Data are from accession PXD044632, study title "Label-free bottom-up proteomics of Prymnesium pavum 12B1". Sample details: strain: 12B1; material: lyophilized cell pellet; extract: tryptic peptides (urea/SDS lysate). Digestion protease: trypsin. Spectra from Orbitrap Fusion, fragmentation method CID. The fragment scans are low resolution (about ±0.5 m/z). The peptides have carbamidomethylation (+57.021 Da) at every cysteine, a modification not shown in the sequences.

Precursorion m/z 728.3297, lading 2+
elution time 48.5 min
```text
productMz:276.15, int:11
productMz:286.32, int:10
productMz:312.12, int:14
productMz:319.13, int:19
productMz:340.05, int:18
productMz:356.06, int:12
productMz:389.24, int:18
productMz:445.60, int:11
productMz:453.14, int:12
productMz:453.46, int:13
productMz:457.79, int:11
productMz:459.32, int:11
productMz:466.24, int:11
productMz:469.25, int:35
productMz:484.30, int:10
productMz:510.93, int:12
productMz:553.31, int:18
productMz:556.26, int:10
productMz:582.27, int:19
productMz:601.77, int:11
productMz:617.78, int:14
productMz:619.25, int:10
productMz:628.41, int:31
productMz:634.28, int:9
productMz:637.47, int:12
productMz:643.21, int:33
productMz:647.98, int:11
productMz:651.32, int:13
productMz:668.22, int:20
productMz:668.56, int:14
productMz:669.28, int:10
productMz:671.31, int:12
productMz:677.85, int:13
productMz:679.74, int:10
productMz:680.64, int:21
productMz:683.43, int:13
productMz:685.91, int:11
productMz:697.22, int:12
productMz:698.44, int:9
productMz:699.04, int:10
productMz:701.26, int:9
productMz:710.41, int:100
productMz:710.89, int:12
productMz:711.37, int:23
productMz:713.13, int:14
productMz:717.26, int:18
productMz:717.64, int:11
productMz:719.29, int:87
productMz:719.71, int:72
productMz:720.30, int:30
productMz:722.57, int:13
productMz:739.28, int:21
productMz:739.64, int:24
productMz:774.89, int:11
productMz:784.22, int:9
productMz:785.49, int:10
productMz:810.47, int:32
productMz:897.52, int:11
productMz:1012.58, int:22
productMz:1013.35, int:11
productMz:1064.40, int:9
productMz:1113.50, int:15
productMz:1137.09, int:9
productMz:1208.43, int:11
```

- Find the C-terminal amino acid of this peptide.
  Lysine, written K.

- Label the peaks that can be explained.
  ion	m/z
y3 +ATK	319.13
y4 +F	466.24
y5 +S	553.31
y6 +D	668.22
y7 +A	739.28
y8 +A	810.47
y9 +S	897.52
y10 +D	1012.58
y11 +T	1113.50
y13 2+ +DG	643.21
b3 +AVD	286.32
b8	717.26
b13	1208.43
y6-NH3	651.32
prec-H2O 2+	719.29

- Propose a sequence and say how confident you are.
    AVDGTDSAADSFATK - almost certain